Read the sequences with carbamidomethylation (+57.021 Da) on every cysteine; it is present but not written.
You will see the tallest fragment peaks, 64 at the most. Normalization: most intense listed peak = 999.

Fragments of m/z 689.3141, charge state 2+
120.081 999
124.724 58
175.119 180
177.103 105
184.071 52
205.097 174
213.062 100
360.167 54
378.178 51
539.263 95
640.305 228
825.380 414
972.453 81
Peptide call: FGSGGFGQTSGGYR
Estimated confidence: 90%
Other contenders: none close
Elemental formula: C60H84N18O20 | Error: +2.0 ppm | Bond coverage: 5 of 13 | Measured neutral mass: 1376.614 Da
Ions assigned:
- immonium F, 120.081
- y8+, 825.380
- y6+, 640.305
- y1+, 175.119
- b2+, 205.097
- a2+, 177.103
- y9+, 972.453
- y3-NH3+, 378.178

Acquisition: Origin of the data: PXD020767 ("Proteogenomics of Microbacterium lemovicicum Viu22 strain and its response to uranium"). Species of origin: Microbacterium sp. LEw-1055. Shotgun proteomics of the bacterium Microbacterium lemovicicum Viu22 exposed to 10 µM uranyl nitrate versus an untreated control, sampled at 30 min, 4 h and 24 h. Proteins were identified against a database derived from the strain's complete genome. Experimental condition: strain: Viu22. Digestion of the proteins employed trypsin. The data come from Q Exactive HF.